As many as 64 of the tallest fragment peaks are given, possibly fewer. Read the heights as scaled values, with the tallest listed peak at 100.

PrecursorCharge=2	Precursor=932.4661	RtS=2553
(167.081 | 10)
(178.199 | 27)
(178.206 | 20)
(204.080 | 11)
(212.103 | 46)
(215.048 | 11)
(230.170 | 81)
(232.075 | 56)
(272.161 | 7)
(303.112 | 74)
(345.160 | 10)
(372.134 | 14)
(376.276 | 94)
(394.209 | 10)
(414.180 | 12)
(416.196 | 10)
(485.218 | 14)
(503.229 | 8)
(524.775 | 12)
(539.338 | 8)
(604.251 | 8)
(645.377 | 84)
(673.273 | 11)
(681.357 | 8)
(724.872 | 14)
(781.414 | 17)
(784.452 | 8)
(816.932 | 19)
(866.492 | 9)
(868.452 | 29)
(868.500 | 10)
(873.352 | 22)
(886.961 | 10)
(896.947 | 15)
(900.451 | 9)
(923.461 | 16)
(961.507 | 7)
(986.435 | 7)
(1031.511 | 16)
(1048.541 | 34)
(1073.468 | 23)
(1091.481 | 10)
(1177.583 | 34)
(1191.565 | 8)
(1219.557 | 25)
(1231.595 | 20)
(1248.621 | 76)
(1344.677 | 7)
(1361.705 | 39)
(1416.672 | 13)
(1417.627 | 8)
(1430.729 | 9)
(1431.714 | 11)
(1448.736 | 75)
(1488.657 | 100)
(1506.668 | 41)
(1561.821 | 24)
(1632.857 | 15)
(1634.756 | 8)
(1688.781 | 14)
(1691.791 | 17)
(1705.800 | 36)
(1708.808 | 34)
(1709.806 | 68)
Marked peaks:
- a2, 204.080
- cleaved tag, 230.170
- b2, 232.075
- internal ALS, 272.161
- b3, 303.112
- internal C(+57.02)AL, 345.160
- y1, 376.276
- b4, 416.196
- b5-H2O, 485.218
- b5, 503.229
- y7++, 524.775
- y4, 645.377
- y10++, 681.357
- y11++, 724.872
- y12++, 781.414
- y5-NH3, 784.452
- y13++, 816.932
- y14++, 896.947
- precursor-H2O++, 923.461
- y6, 961.507
- y7-NH3, 1031.511
- y7, 1048.541
- y8, 1177.583
- a11, 1191.565
- b11, 1219.557
- y9-NH3, 1231.595
- y9, 1248.621
- y10-NH3, 1344.677
- y10, 1361.705
- y11-H2O, 1430.729
- y11-NH3, 1431.714
- y11, 1448.736
- b14, 1488.657
- y12, 1561.821
- y13, 1632.857
Best hit: AC(+57.02)ALSIAESC(+57.02)RPGDK(+229.16) (0.99)
Calculated monoisotopic mass: 1862.9182 Da
Precursor mass error: -0.3 ppm
Cleavages seen: 11 of 14
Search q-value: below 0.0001
Species: Mus musculus
Residues the ladder does not order: C10-R11, P12-D14

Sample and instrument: The sample was taken from Mus musculus. Conditions of this sample: run type: fraction series; material: liver; genotype: Hlcs floxed; time: 24 h fasted; tmt mix: eGFP-injected control and iCre-injected Hlcs liver knockout; fraction: 21. The enzyme used for digestion was trypsin. For these measurements the instrument was Orbitrap Fusion Lumos and fragmentation was done by HCD.